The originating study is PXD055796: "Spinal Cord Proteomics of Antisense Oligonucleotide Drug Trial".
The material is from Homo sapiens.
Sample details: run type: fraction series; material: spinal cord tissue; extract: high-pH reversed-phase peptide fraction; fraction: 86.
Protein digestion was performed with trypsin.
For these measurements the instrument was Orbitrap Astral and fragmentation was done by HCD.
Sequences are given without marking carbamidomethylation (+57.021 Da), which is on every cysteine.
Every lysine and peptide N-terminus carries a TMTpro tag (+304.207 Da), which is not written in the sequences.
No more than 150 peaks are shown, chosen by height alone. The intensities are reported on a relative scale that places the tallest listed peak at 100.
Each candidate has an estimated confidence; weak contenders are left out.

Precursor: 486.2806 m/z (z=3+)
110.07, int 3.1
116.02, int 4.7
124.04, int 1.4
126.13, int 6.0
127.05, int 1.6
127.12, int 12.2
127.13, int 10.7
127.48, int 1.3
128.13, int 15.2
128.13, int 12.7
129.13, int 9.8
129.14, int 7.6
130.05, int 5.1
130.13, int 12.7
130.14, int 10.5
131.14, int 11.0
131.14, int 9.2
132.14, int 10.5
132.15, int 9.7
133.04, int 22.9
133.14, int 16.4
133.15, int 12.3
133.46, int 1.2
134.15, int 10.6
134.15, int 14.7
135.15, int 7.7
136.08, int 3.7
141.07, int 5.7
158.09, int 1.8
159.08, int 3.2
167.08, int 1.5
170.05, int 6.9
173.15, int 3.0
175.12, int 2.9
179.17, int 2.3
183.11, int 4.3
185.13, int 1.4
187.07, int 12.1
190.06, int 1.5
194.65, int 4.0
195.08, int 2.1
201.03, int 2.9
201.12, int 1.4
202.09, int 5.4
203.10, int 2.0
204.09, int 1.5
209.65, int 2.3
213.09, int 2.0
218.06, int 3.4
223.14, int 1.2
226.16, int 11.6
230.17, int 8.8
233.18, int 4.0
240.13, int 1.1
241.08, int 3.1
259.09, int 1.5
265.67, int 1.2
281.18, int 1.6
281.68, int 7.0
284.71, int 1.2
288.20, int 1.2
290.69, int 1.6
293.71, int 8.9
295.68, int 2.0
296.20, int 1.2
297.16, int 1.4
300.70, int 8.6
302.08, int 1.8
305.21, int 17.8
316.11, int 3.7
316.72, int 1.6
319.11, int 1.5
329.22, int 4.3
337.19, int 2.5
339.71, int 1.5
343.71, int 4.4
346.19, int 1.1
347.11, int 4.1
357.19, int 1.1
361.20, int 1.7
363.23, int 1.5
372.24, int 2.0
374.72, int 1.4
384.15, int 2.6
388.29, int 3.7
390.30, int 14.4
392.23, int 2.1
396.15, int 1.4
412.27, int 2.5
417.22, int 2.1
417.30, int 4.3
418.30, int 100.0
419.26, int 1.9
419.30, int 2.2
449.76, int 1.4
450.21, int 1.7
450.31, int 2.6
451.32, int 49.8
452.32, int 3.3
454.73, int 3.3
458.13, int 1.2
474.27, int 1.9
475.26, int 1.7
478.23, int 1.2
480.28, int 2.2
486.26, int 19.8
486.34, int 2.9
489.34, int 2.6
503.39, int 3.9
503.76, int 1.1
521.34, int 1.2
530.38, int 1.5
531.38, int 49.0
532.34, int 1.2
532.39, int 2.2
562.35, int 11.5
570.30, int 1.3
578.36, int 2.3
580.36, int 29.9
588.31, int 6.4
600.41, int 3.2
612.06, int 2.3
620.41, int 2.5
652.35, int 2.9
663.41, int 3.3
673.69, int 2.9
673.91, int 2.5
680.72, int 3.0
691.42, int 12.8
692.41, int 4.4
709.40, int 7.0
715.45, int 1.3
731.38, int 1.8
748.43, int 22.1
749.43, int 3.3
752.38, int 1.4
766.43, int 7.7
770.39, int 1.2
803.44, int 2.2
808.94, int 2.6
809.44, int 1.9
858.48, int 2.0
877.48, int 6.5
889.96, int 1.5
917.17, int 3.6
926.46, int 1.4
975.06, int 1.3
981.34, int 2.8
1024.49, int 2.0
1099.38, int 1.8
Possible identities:
* LLCGEEK | confident
Calculated monoisotopic mass: 1455.8252 Da; Bond coverage: 6 of 6; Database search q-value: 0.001; Protein match: RAB7A-interacting MON1-CCZ1 complex subunit 1 (RIMOC1, A6NDU8); Protein's organism: Homo sapiens; Observed mass: 1455.820 Da
Matched peaks:
  126.13 reporter
  127.12 reporter
  127.13 reporter
  128.13 reporter
  128.13 reporter
  129.13 reporter
  129.14 reporter
  130.13 reporter
  130.14 reporter
  131.14 reporter
  131.14 reporter
  132.14 reporter
  132.15 reporter
  133.04 imm C(cam)
  133.14 reporter
  133.15 reporter
  134.15 reporter
  134.15 reporter
  135.15 reporter
  159.08 internal-GE-CO
  187.07 internal-GE
  190.06 internal-CG-CO
  218.06 internal-CG
  226.16 y1++
  241.08 internal-EE-H2O
  259.09 internal-EE
  281.68 y2-H2O++
  290.69 y2++
  305.21 tag ion
  316.11 internal-GEE
  346.19 y3-H2O++
  374.72 y4-H2O++
  390.30 a1
  418.30 b1
  419.30 b1 isotope
  451.32 y1
  452.32 y1 isotope
  454.73 y5-H2O++
  480.28 prec-H2O+++
  503.39 a2
  531.38 b2
  562.35 y2-H2O
  580.36 y2
  663.41 a3
  691.42 b3
  709.40 y3
  748.43 b4
  749.43 b4 isotope
  766.43 y4
  877.48 b5
  926.46 y5